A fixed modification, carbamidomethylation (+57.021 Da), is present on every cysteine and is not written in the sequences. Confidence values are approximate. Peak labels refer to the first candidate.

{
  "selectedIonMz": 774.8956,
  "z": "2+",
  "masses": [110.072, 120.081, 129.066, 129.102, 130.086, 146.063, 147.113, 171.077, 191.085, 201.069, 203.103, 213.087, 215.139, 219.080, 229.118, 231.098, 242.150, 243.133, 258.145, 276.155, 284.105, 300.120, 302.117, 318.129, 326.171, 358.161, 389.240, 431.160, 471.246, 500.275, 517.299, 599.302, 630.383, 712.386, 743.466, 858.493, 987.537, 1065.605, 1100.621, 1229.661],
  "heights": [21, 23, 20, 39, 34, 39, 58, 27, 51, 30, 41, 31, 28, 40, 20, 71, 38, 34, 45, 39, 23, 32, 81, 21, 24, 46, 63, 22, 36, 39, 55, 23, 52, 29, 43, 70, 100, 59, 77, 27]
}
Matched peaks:
* 987.54 = y8
* 302.12 = b3-H2O
* 1100.62 = y9
* 231.10 = int TE
* 858.49 = y7
* 389.24 = y3
* 147.11 = y1
* 517.30 = y4
* 630.38 = y5
* 191.09 = a2
* 358.16 = int LED
* 258.15 = y2-H2O
* 743.47 = y6
* 203.10 = int TE-CO
* 219.08 = b2
* 129.10 = y1-H2O
* 276.16 = y2
* 500.28 = y4-NH3
* 242.15 = int LQ
* 471.25 = int LEDL
* 243.13 = int EL
* 130.09 = y1-NH3
* 300.12 = int STE-H2O
* 213.09 = int TE-H2O
* 201.07 = b2-H2O
* 215.14 = int EL-CO
* 1229.66 = y10
* 431.16 = b4-H2O
* 318.13 = int STE
* 229.12 = int DL
Sequence: MSTELEDLLQIEK
Probability correct: 0.99
Modifications: none | Theoretical neutral mass: 1547.7753 Da | Intensity explained: 83% | Cleavages seen: 11 of 12 | Neutral mass: 1547.777 Da | Residues the ladder does not order: M1-S2

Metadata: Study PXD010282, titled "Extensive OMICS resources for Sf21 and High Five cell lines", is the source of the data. Species listed for the study: Spodoptera frugiperda and Trichoplusia ni. Sample conditions: strain: Sf21; material: cells; extract: tryptic peptides, high pH reversed-phase prefractionated; method: MaxQuant Andromeda peak list, HCD FTMS. The enzyme used for digestion was trypsin. Processing: isotope clusters collapsed and converted to charge 1; other peaks left as measured.